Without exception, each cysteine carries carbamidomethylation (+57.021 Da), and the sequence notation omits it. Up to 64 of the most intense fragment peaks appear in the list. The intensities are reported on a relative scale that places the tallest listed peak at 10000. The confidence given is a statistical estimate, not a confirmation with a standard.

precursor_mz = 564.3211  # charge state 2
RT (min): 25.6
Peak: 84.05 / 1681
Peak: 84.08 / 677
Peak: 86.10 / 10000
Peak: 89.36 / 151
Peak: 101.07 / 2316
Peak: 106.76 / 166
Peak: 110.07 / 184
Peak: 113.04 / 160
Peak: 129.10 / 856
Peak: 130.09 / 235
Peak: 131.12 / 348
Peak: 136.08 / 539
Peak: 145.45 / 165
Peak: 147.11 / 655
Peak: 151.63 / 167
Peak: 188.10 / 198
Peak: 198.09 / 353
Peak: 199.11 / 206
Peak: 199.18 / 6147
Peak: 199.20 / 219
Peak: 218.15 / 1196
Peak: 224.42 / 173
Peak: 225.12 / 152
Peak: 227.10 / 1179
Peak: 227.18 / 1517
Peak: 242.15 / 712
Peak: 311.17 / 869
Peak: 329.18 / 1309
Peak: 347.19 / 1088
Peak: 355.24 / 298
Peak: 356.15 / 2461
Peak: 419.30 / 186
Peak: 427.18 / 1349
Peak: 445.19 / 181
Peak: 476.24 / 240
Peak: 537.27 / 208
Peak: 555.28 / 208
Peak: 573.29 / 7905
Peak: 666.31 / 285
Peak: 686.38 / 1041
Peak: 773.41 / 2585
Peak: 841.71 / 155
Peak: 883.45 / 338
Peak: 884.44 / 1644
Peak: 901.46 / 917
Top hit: LLQSLPEEAK
Confidence: very strong, 99%
Not ruled out: none in contention
Modifications: none; Chemical formula: C50H86N12O17; Monoisotopic mass: 1126.6234 Da; Intensity explained: 91%; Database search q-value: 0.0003; From protein: Metallo-beta-lactamase domain-containing protein (SMACR_07748, A0A8S8ZKY6); Position in protein: 274-283; Organism: Sordaria macrospora; Residues the ladder does not order: none
Annotation: 86.10 [immonium L/I] | 573.29 [y5] | 199.18 [a2] | 773.41 [y7] | 356.15 [internal-PEE] | 101.07 [immonium Q] | 84.05 [immonium E-18] | 884.44 [y8-17] | 227.18 [b2] | 427.18 [internal-PEEA] | 329.18 [y3-18] | 218.15 [y2] | 227.10 [internal-PE] | 347.19 [y3] | 686.38 [y6] | 901.46 [y8] | 129.10 [y1-18] | 242.15 [internal-LQ] | 84.08 [immonium K-17] | 147.11 [y1] | 883.45 [y8-18] | 355.24 [b3] | 476.24 [y4] | 130.09 [y1-17] | 555.28 [y5-18] | 199.11 [internal-PE-28]

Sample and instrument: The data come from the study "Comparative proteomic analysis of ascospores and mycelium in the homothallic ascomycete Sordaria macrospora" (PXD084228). The sample comes from Sordaria macrospora. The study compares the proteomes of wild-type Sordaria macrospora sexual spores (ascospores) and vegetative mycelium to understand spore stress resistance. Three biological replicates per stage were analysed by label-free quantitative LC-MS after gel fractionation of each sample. Sample conditions: genotype: wild type; medium: SWG medium. The protease used was trypsin. Acquired on Q Exactive HF with HCD.